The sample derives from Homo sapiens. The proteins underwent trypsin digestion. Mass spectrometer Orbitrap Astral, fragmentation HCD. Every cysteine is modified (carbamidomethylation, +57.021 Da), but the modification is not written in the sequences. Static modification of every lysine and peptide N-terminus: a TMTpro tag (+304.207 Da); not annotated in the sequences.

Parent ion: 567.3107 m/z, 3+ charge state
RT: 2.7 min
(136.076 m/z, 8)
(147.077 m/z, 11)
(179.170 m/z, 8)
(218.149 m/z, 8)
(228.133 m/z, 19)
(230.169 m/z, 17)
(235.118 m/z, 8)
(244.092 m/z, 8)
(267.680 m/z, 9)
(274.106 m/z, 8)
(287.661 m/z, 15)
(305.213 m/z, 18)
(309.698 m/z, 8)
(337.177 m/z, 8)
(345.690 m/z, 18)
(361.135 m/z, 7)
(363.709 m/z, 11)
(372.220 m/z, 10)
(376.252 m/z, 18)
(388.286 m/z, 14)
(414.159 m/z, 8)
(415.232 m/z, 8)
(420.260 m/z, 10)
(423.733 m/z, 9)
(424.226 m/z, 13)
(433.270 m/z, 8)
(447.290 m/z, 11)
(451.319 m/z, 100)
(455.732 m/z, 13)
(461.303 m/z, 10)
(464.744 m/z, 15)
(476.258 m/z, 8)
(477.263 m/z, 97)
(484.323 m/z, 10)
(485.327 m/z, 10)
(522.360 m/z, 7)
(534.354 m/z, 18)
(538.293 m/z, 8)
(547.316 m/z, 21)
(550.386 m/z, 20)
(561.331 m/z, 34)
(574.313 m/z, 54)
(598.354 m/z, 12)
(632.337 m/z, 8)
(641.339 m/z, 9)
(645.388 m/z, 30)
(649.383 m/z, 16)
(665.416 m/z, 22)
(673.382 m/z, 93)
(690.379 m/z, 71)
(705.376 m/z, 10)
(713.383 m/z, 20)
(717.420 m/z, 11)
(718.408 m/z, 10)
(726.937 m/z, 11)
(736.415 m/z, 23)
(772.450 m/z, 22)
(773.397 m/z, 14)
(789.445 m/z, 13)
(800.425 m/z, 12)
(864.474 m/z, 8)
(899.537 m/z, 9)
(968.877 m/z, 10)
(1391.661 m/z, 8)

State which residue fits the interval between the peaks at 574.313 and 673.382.
The distance between the peaks is 99.069, which fits the residue mass of valine (V), 99.068.

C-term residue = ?
Residue: lysine (K).

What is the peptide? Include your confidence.
GDPVVQSDM[Oxidation]K
How sure: high

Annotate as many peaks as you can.
- cleaved tag, 305.213
- y1, 451.319
- y5-H2O++, 455.732
- y5++, 464.744
- b2, 477.263
- y2-CH4SO, 534.354
- b3, 574.313
- y2, 598.354
- a4, 645.388
- y3-CH4SO, 649.383
- b4, 673.382
- y3, 713.383
- y4-CH4SO, 736.415
- b5, 772.450
- y5-CH4SO, 864.474

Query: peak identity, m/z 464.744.
m/z 464.744: y5++, the last 5 residues (QSDMK), charge 2+.

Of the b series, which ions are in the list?
b2, b3, b4 and b5.

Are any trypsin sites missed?
Zero missed sites.